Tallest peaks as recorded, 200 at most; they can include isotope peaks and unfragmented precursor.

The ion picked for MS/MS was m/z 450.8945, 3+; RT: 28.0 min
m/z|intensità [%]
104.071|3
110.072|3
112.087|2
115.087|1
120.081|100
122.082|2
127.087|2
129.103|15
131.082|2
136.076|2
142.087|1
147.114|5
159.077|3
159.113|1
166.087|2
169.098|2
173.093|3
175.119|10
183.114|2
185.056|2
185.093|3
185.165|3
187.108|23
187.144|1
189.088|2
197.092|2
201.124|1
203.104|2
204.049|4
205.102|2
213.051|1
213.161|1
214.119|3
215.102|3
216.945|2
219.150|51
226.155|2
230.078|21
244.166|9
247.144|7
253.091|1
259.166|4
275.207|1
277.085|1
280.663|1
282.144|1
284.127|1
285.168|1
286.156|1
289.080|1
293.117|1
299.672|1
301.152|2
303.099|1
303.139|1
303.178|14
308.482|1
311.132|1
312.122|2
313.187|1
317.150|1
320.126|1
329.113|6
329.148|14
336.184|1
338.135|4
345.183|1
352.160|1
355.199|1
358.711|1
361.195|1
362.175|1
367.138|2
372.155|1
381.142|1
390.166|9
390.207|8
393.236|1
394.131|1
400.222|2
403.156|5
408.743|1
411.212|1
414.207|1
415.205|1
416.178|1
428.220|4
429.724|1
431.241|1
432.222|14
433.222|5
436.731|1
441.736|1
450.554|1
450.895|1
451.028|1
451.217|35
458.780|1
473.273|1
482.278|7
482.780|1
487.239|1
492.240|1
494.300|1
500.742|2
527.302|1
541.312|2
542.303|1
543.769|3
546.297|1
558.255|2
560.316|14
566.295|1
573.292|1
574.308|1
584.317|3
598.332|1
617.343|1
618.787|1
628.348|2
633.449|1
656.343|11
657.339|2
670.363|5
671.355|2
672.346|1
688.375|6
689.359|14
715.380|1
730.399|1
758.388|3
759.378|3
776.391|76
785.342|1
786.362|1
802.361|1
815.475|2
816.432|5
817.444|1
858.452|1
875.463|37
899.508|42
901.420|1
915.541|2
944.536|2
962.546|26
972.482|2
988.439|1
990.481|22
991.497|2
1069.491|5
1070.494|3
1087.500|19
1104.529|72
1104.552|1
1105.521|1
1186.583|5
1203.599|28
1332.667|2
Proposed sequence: FVNDVSEKEQR
How sure: high, 99%
PTMs: none; Molecular formula: C57H91N17O21; Monoisotopic mass: 1349.6575 Da; Matched intensity: 62%; Backbone bonds with an ion: 10 of 10; Stretches of unproven order: none
Fragment assignments: imm R-NH3 = 112.087, imm F = 120.081, int VS-CO = 159.113, int VS-H2O = 169.098, y1 = 175.119, int VS = 187.108, int VN = 214.119, int DV = 215.102, a2 = 219.150, int ND = 230.078, b2 = 247.144, y4^2 = 280.663, y2-H2O = 285.168, y2 = 303.178, int VND = 329.148, y5^2 = 345.183, y3-H2O = 414.207, int NDVS = 416.178, y7-NH3^2 = 429.724, y3 = 432.222, y3 13C = 433.222, prec^3 = 450.895, y4-H2O = 542.303, y9-H2O^2 = 543.769, b5-NH3 = 558.255, y4 = 560.316, y5-H2O = 671.355, y5 = 689.359, y6 = 776.391, y7 = 875.463, y8-H2O = 972.482, y8 = 990.481, y9-NH3 = 1087.500, y9 = 1104.529, y10 = 1203.599

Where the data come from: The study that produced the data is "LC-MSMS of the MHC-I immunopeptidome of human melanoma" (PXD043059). The sample is from Homo sapiens. The sample: extract: MHC class I immunoprecipitated peptides. The peptides under study were measured in the absence of a protease digestion step. Spectra were acquired on orbitrap.